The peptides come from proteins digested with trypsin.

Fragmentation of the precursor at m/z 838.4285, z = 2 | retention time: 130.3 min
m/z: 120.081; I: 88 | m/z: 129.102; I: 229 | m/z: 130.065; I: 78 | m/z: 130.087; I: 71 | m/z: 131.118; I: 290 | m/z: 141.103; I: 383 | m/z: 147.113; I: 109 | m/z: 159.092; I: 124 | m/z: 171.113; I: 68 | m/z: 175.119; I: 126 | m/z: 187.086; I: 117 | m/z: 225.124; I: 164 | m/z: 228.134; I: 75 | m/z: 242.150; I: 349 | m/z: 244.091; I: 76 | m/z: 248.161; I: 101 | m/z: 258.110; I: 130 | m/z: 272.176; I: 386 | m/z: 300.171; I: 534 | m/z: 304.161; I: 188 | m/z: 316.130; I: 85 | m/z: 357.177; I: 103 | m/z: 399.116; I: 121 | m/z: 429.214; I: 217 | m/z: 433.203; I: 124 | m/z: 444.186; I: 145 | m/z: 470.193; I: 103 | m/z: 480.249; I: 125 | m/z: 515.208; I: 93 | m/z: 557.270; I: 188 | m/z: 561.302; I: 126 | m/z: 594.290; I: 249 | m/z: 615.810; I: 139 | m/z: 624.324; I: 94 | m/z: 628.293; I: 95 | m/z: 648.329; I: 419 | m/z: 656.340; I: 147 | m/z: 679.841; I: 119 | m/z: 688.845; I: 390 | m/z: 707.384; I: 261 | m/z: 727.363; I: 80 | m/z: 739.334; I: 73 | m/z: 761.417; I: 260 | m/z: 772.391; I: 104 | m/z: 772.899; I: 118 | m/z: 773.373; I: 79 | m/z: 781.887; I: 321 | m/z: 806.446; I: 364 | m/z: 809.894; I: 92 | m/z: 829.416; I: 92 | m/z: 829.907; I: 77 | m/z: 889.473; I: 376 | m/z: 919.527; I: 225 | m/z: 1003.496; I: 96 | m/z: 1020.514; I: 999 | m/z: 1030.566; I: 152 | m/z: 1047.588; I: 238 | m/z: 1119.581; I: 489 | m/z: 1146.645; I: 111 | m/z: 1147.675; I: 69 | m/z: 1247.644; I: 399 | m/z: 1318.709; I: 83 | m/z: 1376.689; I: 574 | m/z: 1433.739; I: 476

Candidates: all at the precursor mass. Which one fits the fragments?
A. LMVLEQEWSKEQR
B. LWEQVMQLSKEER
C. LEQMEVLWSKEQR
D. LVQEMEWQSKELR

B
Number of matched b and y ions: 2 for A, 18 for B, 3 for C and 2 for D.

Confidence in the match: 99%
Fragment matches:
  159.09 W immonium
  175.12 y1
  228.13 int(QV)
  242.15 int(QL)
  258.11 int(EQ)
  272.18 a2
  300.17 b2
  304.16 y2
  316.13 int(WE)
  357.18 int(EQV)
  429.21 b3
  433.20 y3
  444.19 int(WEQ)
  557.27 b4
  561.30 y4
  615.81 y10-17^2+
  624.32 y10^2+
  648.33 y5
  656.34 b5
  679.84 y11-18^2+
  688.85 y11^2+
  761.42 y6
  773.37 y12-17^2+
  781.89 y12^2+
  829.42 p-18^2+
  829.91 p-17^2+
  889.47 y7
  1003.50 y8-17
  1020.51 y8
  1119.58 y9
  1247.64 y10
  1376.69 y11